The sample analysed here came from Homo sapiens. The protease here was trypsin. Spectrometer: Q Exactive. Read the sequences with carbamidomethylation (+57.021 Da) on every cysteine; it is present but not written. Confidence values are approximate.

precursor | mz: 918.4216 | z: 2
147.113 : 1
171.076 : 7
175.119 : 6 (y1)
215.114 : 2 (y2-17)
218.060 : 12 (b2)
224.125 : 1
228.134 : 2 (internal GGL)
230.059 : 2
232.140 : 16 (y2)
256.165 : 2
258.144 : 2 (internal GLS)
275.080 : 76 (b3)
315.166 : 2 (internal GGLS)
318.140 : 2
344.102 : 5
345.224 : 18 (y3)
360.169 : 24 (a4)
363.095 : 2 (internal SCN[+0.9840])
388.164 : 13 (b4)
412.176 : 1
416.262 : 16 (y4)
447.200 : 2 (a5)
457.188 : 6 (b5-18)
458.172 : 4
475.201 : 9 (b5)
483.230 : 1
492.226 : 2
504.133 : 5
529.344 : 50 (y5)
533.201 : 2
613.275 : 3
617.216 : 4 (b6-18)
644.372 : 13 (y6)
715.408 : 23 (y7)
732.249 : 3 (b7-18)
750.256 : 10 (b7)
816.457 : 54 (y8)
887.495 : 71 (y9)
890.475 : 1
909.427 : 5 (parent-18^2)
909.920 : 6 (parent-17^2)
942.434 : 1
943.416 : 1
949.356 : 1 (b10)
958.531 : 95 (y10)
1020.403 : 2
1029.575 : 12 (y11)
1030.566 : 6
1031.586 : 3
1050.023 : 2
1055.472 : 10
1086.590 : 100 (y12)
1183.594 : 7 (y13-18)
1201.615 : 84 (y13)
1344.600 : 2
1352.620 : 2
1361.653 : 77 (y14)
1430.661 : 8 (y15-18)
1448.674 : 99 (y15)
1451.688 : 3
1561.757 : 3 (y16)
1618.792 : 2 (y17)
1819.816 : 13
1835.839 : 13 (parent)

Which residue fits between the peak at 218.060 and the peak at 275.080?
For a gap of 57.020, the match is glycine (G), with residue mass 57.021.

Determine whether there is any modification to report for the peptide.
Yes, the peptide has deamidation on N7.

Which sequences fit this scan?
1. CGGLSCN[+0.9840]GAAATADLALGR | almost certain

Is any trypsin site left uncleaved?
There are none.

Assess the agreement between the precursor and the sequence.
The calculated m/z comes out at 918.4224, for an error of -0.8 ppm.

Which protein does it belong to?
Laminin subunit beta-2 (LAMB2, P55268), residues 1437 to 1455.